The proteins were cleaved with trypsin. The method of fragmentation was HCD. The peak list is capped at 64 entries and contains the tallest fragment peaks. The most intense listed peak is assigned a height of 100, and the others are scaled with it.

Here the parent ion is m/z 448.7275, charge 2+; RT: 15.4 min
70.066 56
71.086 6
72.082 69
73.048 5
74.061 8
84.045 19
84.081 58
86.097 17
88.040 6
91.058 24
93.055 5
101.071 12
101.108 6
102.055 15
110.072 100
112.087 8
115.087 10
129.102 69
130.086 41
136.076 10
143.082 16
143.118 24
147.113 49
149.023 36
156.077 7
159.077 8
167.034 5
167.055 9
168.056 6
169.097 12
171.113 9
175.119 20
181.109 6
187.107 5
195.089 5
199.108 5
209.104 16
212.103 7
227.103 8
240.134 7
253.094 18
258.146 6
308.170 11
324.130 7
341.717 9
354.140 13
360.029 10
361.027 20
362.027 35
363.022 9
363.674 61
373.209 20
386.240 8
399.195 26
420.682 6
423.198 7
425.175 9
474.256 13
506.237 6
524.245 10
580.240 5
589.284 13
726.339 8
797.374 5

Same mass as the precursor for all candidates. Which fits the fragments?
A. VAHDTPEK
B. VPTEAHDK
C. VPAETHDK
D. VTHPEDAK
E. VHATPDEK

Best fit: A
Matching the b and y ions to the spectrum gives 13 for A, 3 for B, 3 for C, 3 for D and 5 for E.

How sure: firm
Interpreted peaks:
ion	m/z
y1	147.113
y3	373.209
y4	474.256
y5	589.284
y6	726.339
y6++	363.674
y7	797.374
y7++	399.195
b2	171.113
b3	308.170
b4	423.198
b4++	212.103
b5	524.245
y1-H2O	129.102
y1-NH3	130.086
y2-H2O	258.146
b5-H2O	506.237
a2	143.118
int. AH-CO	181.109
int. TP	199.108
int. AH	209.104
int. PE	227.103
int. HD	253.094
int. AHD	324.130
int. HDT	354.140
int. AHDT	425.175
Imm-P	70.066
Imm-V	72.082
Imm-T	74.061
Imm-E-H2O	84.045
Imm-K-NH3	84.081
Imm-D	88.040
Imm-K	101.108
Imm-E	102.055
Imm-H	110.072